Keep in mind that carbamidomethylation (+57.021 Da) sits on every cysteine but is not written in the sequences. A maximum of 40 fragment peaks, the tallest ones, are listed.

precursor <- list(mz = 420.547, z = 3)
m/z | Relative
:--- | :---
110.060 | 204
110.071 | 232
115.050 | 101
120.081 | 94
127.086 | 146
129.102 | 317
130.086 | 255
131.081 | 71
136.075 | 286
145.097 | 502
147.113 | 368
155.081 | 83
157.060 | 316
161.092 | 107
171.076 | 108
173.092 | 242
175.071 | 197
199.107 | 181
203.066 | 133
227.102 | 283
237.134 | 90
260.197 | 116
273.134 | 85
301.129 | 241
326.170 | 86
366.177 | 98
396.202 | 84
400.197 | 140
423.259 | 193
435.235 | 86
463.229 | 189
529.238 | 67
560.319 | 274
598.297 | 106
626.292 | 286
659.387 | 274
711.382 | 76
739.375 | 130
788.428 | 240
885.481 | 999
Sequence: ATSDPEVHYLK [0.99]
Modifications: none
Chemical formula: C56H86N14O19
Calculated monoisotopic mass: 1258.6194 Da
Intensity explained: 81%
Bond coverage: 8 of 10
Stretches of unproven order: A1-T2, S3-D4
Interpreted peaks: y1 (147.113) | y2 (260.197) | y3 (423.259) | y4 (560.319) | y5 (659.387) | y6 (788.428) | y7 (885.481) | b2 (173.092) | y1-H2O (129.102) | y1-NH3 (130.086) | b2-H2O (155.081) | a2 (145.097) | int(SD-CO) (175.071) | int(PE-CO) (199.107) | int(SD) (203.066) | int(PE) (227.102) | int(VH) (237.134) | int(HY-CO) (273.134) | int(HY) (301.129) | int(PEV) (326.170) | int(EVH) (366.177) | int(VHY) (400.197) | int(PEVH) (463.229) | int(EVHY) (529.238) | int(PEVHY) (626.292) | int(PEVHYL) (739.375) | immonium H (110.071) | immonium Y (136.075)

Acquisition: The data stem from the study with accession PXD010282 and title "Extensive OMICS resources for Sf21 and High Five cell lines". The study covers Spodoptera frugiperda and Trichoplusia ni. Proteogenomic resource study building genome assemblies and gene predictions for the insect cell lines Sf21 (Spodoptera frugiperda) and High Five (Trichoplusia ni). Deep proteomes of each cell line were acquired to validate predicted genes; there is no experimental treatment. Sample conditions: strain: Sf21; material: cells; extract: tryptic peptides, high pH reversed-phase prefractionated; method: MaxQuant Andromeda peak list, HCD FTMS. Protease: trypsin. Peaks come from MaxQuant's processed lists, in which most multiply charged fragments are given as 1+.